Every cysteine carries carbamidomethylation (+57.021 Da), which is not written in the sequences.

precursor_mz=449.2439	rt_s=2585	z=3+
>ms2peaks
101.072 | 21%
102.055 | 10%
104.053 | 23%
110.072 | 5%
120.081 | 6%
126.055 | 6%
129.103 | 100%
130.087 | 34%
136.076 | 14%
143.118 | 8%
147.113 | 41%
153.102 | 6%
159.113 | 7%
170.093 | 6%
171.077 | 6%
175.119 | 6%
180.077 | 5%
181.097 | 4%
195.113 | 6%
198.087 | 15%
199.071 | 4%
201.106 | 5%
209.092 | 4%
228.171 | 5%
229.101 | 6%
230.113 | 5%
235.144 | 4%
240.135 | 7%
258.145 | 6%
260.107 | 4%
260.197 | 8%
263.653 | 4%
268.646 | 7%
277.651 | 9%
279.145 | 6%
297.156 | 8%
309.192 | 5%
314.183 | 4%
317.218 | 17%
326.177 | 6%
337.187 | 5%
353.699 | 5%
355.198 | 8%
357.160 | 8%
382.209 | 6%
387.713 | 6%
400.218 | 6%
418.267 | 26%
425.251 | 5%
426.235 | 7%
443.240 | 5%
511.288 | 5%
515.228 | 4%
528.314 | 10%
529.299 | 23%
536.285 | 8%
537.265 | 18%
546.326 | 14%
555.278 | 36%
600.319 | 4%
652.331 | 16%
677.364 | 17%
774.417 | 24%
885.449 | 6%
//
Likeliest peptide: QSVKEPMQTGIK (prob. 99%)
Error: +2.0 ppm | Share of listed intensity explained: 78% | Measured neutral mass: 1344.710 Da | Order not fixed by the main ion series: Q1-E5
Labelled peaks: y1 (147.113), y2 (260.197), y3 (317.218), y3^2+ (159.113), y4 (418.267), y5 (546.326), y6 (677.364), y7 (774.417), y7^2+ (387.713), y1-H2O (129.103), y1-NH3 (130.087), y5-H2O (528.314), y5-NH3 (529.299), y8-H2O (885.449), b2-H2O (198.087), b2-NH3 (199.071), b3-H2O (297.156), b4-H2O (425.251), b4-NH3 (426.235), b5-NH3 (555.278), b5-H2O^2+ (277.651), b6-NH3 (652.331), b6-H2O^2+ (326.177), a1 (101.072), p-H2O^3+ (443.240), PM-CO internal (201.106), VK internal (228.171), PM internal (229.101), QT internal (230.113), KE-H2O internal (240.135), KE internal (258.145), MQ internal (260.107), KEP-H2O internal (337.187), KEP internal (355.198), PMQ internal (357.160), QTGI internal (400.218), PMQTG internal (515.228), imm E (102.055), imm M (104.053)

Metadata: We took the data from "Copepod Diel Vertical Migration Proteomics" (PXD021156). Sample conditions: organism: Pleuromamma xiphias; material: whole body (single copepod); setting: open ocean, subtropical Atlantic, plankton tow. The protein sample was treated with trypsin for digestion. The measurements used Q Exactive as the mass spectrometer and HCD for fragmentation.